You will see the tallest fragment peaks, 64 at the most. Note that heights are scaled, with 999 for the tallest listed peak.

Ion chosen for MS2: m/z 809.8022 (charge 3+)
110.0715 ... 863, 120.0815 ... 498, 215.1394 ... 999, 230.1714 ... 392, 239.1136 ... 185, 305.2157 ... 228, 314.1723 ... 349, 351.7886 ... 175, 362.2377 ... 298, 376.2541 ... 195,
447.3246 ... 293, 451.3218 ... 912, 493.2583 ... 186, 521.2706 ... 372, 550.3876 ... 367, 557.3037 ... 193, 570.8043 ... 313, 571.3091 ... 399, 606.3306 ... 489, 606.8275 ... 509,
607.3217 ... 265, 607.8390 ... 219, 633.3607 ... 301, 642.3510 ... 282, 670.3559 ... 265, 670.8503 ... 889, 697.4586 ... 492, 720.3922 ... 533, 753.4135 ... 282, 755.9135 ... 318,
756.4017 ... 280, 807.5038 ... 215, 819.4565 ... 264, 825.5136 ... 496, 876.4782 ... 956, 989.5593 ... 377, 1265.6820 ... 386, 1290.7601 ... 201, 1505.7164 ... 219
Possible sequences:
- [TMTpro]-AQESVGIFEVTHQFVK[TMTpro]	0.90
Mods: a TMTpro tag on the N-terminus and a TMTpro tag on K16
Molecular formula: C99[13C]14H177N23[15N]4O31
Theoretical neutral mass: 2426.3455 Da
Precursor error: +16.2 ppm
Precursor neutral mass: 2426.385 Da
Order taken from the database: Q2-E3, F8-E9, V10-H12
Fragment annotation: Imm-H (110.0715) | Imm-F (120.0815) | internal-TH (239.1136) | cleaved tag (305.2157) | b1 (376.2541) | y1 (451.3218) | y2 (550.3876) | b3 (633.3607) | y3 (697.4586) | b4 (720.3922) | y4-H2O (807.5038) | b5 (819.4565) | y4 (825.5136) | b6 (876.4782) | b7 (989.5593) | b9 (1265.6820)

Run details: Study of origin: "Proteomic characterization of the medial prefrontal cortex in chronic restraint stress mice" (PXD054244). Organism of origin: Mus musculus. Recorded for this sample: material: medial prefrontal cortex. Proteins were subjected to digestion with trypsin. MS used: Orbitrap Fusion Lumos.